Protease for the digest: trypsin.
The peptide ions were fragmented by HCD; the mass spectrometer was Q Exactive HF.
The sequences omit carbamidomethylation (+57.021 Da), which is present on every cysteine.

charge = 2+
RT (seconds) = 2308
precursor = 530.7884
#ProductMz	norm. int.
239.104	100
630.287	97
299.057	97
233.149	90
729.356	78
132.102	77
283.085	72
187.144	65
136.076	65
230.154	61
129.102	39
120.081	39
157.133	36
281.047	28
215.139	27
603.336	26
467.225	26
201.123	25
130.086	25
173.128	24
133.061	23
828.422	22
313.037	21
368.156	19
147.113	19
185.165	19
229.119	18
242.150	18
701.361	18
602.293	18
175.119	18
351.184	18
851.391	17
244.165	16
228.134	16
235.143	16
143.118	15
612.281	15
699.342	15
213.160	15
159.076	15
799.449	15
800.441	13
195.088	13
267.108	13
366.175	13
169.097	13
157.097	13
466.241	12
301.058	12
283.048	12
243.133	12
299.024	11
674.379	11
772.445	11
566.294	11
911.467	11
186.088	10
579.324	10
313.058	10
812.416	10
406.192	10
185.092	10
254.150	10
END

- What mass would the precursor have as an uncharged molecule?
  Taking the proton mass 1.00728 off the m/z and then multiplying by 2 gives 1059.562 Da.

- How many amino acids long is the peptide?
  9 residues long.

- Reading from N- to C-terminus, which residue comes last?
  Leucine or isoleucine, i.e. L/I.

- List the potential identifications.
  VYTHEVVTL, probability 0.98

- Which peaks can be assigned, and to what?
  132.102: y1
136.076: imm(Y)
215.139: y2-H2O
233.149: y2
235.143: a2
366.175: HEV internal
368.156: THE internal
467.225: THEV internal
602.293: a5
612.281: b5-H2O
630.287: b5
701.361: a6
729.356: b6
828.422: b7
911.467: b8-H2O

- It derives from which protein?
  Cyclin-dependent kinase 1 (CDK1, P06493), residues 159 to 167.